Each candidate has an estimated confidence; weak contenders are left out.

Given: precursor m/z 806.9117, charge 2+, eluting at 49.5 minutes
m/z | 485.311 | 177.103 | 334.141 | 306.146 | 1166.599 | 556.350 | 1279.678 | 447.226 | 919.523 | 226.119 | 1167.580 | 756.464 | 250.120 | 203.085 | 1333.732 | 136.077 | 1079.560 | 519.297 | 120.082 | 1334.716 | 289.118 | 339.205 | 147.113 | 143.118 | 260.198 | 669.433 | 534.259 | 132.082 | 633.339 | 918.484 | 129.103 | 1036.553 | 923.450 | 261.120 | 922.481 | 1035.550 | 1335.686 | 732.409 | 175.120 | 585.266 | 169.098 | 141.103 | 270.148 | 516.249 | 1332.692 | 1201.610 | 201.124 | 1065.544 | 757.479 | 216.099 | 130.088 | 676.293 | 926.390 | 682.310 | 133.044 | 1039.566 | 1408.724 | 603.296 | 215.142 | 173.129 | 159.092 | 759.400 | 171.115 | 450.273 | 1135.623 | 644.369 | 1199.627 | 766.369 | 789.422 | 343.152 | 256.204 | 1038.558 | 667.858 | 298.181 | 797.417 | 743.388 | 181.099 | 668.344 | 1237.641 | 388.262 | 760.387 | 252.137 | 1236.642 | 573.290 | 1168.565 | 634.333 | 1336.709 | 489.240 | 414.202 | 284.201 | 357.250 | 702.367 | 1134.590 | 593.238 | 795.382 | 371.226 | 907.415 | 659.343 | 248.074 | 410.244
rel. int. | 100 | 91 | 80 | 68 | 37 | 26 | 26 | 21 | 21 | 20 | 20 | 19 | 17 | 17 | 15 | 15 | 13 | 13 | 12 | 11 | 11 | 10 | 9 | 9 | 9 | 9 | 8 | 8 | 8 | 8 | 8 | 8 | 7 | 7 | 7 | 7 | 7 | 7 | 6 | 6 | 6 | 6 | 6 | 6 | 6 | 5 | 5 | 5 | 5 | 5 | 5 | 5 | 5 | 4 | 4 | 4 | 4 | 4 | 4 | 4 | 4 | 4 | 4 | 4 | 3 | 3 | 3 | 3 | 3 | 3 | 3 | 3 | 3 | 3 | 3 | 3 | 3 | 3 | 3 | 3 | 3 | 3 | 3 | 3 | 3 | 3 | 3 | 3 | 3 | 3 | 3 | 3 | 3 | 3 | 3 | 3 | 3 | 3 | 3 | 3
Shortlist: {"(+57.02)-FELSC(+57.02)YSLAPQIK": "good, 85%", "other": "speculative, 15%"}
Modified residues: carbamidomethylation on the N-terminus and carbamidomethylation on C5; Elemental formula: C73H113N17O22S; Monoisotopic mass: 1611.7967 Da; Share of listed intensity explained: 64%; Backbone bonds with an ion: 12 of 12; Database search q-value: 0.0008; Source protein: Argininosuccinate synthase (ASS1, P00966); Protein positions: 128-140; Organism: Homo sapiens; Residues whose order the peaks leave open: none
Ion assignments:
F immonium	120.082
y1-18	129.103
y1-17	130.088
C(cam) immonium	133.044
Y immonium	136.077
AP-28 internal	141.103
y1	147.113
AP internal	169.098
LS-28 internal	173.129
a1	177.103
LS internal	201.124
PQ internal	226.119
SC(+57.02) internal	248.074
y2	260.198
a2	306.146
b2	334.141
PQI internal	339.205
y3-17	371.226
y3	388.262
LAPQ internal	410.244
b3	447.226
y4	485.311
b4-18	516.249
b4	534.259
y5	556.350
y6	669.433
y7	756.464
y8	919.523
y9	1079.560
y10	1166.599
y11	1279.678
y12	1408.724

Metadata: Taxon: Homo sapiens. Sample details: material: kidney biopsy, formalin-fixed paraffin-embedded; clinical group: focal segmental glomerulosclerosis (children). For digestion, trypsin was used. Run on Q Exactive HF, fragmented with HCD.